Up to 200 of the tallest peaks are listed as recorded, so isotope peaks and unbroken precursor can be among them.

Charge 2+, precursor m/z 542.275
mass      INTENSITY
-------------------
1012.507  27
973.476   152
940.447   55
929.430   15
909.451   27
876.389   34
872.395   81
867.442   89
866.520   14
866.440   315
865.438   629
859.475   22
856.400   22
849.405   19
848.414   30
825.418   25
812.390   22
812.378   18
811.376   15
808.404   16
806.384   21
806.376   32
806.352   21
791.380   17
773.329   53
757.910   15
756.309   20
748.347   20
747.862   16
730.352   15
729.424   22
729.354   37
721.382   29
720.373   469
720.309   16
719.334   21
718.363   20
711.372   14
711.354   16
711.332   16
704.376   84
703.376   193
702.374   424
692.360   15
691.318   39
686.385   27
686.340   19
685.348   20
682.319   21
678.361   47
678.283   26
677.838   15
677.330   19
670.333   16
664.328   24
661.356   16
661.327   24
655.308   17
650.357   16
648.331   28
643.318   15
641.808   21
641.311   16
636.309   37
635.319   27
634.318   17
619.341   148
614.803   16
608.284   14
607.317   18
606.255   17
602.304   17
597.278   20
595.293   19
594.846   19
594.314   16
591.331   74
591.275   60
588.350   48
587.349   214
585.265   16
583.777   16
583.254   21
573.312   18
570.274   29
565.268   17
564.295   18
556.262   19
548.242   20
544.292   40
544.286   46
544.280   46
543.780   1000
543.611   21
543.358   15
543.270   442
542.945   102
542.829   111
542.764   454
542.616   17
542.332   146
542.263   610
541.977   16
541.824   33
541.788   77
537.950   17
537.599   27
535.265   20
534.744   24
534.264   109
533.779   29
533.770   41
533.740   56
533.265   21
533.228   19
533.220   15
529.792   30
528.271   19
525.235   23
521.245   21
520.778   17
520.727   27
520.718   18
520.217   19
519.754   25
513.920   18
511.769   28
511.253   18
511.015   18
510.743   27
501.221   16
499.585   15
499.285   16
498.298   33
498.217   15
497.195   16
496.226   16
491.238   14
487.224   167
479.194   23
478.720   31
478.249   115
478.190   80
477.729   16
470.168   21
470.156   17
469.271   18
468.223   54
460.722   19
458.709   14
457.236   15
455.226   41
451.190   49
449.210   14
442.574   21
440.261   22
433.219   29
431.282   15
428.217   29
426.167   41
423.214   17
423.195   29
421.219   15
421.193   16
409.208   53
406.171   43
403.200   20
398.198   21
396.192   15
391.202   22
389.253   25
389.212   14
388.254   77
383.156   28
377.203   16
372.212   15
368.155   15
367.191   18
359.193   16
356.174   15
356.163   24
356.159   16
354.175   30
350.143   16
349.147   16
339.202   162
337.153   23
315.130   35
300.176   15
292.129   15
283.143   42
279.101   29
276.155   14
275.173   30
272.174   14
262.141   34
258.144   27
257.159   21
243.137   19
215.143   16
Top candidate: AFYDAQIQK (0.99)
Modifications: none
Elemental formula: C50H74N12O15
Matched intensity: 24%
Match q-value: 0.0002
Peak annotations: y2 = 275.173, y3 = 388.254, y5 = 587.349, y6 = 702.374, y7 = 865.438, y7^2 = 433.219, y8 = 1012.507, y2-18 = 257.159, y2-17 = 258.144, y4-18 = 498.298, y4-17 = 499.285, y6-17 = 685.348, y7-17 = 848.414, b6-18 = 678.283, precursor-18^2 = 533.265, int(DAQ) = 315.130, int(FYD) = 426.167, int(YDAQ) = 478.190, int(YDAQ) isotope = 479.194, y5 isotope = 588.350, y6 isotope = 703.376, y6 2nd isotope = 704.376, y7 isotope = 866.440, y7 2nd isotope = 867.442

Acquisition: Organism: Flavobacterium sp. F52. Proteins were cut into peptides with trypsin. Which instrument? Orbitrap Fusion.